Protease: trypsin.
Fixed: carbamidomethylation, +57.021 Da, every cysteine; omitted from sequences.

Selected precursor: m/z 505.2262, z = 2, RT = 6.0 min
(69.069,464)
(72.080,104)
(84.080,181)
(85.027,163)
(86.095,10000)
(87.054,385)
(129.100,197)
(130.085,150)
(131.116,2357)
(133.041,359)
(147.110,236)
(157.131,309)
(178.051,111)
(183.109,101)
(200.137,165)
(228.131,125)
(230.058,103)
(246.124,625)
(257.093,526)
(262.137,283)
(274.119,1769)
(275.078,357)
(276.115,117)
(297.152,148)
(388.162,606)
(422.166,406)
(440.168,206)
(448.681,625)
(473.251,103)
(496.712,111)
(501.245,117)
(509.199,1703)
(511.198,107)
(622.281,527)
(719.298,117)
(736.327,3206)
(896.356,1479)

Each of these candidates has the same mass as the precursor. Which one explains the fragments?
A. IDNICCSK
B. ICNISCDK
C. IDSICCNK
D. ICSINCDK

Choice B, ICNISCDK. Tally of matched b and y ions: 3 for A, 11 for B, 3 for C and 7 for D.

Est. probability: 0.99
Fragment assignments: 84.080 -> imm(K-NH3), 86.095 -> imm(L/I), 87.054 -> imm(N), 129.100 -> y1-H2O, 130.085 -> y1-NH3, 133.041 -> imm(C(cam)), 147.110 -> y1, 200.137 -> NI-CO internal, 228.131 -> NI internal, 246.124 -> a2, 262.137 -> y2, 274.119 -> b2, 275.078 -> CN internal, 388.162 -> b3, 422.166 -> y3, 440.168 -> y7-NH3(2+), 448.681 -> y7(2+), 473.251 -> a4, 496.712 -> prec-NH3(2+), 501.245 -> b4, 509.199 -> y4, 622.281 -> y5, 719.298 -> y6-NH3, 736.327 -> y6, 896.356 -> y7